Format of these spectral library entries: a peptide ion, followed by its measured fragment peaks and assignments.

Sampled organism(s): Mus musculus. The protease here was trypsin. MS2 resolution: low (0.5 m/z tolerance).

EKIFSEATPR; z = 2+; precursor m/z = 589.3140
m/z:580.54; height:1000; annotation:p-H2O++
m/z:572.03; height:558
m/z:581.35; height:403
m/z:573.13; height:348
m/z:571.06; height:196
m/z:807.44; height:167; annotation:y7+
m/z:490.98; height:161
m/z:380.91; height:113
m/z:476.14; height:108
m/z:545.17; height:107
m/z:474.03; height:106
m/z:548.74; height:104
m/z:920.58; height:92; annotation:y8+
m/z:475.19; height:89
m/z:574.91; height:84
m/z:546.13; height:78
m/z:566.96; height:74
m/z:575.99; height:69
m/z:495.92; height:67
m/z:525.01; height:66
m/z:379.07; height:63
m/z:499.08; height:63
m/z:454.96; height:60
m/z:496.98; height:58
m/z:921.57; height:57; annotation:y8+ iso1
m/z:562.13; height:57
m/z:569.93; height:54
m/z:577.56; height:51
m/z:472.05; height:50
m/z:808.43; height:50; annotation:y7+ iso1
m/z:574.03; height:49
m/z:373.24; height:49; annotation:y3+
m/z:543.97; height:48
m/z:444.12; height:48
m/z:513.93; height:48
m/z:519.37; height:45
m/z:443.13; height:44
m/z:554.23; height:44
m/z:381.97; height:43
m/z:413.08; height:43
m/z:660.47; height:43; annotation:y6+
m/z:412.02; height:42
m/z:494.99; height:42
m/z:492.18; height:41
m/z:494.00; height:40
m/z:380.02; height:40
m/z:555.14; height:39
m/z:372.23; height:38
m/z:426.04; height:37
m/z:516.19; height:37
m/z:568.11; height:37
m/z:337.01; height:37
m/z:523.98; height:34
m/z:476.90; height:34
m/z:414.99; height:33
m/z:549.78; height:32
m/z:809.40; height:32
m/z:240.15; height:31; annotation:b2-H2O+
m/z:371.34; height:30; annotation:b3+
m/z:370.67; height:30
m/z:481.15; height:30
m/z:512.20; height:28
m/z:510.24; height:27
m/z:312.27; height:26
Probability: 99%